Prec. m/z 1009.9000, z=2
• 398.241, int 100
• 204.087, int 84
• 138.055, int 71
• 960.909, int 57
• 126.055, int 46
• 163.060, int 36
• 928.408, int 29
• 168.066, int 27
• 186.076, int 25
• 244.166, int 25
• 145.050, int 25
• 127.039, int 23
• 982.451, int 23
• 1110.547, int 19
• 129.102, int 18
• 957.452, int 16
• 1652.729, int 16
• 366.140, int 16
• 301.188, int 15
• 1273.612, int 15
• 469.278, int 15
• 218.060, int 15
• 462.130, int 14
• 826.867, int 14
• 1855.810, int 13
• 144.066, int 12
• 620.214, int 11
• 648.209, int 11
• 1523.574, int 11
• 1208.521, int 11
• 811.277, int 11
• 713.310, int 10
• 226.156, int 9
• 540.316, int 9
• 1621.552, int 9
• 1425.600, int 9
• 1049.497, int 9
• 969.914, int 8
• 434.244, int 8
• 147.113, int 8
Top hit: GC[+57.0215]EDWYKDS[+79.9663]EEAAPGPK
Assignment confidence: 90%
Mass error: +4.4 ppm; Share of listed intensity explained: 45%; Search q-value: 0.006; Protein's organism: Bombyx mori; Neutral mass: 2017.785 Da; Order not shown by the fragments: G1-C2, E3-D4, K7-E11
Identified fragments: {"129.10": "y1-18", "147.11": "y1", "218.06": "b2", "226.16": "y2-18", "244.17": "y2", "301.19": "y3", "398.24": "y4", "462.13": "b4", "469.28": "y5", "540.32": "y6", "620.21": "a5", "648.21": "b5", "811.28": "b6", "960.91": "precursor-98^2+", "982.45": "y10-98", "1110.55": "y11-98", "1208.52": "y11", "1273.61": "y12-98", "1523.57": "b13-98", "1621.55": "b13"}

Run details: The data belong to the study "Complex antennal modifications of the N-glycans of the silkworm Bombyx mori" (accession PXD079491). The material is from Bombyx mori. The sample: extract: HILIC glycopeptide enrichment, trypsin in-solution digest. The digesting enzyme was trypsin. Measured on Q Exactive HF (HCD).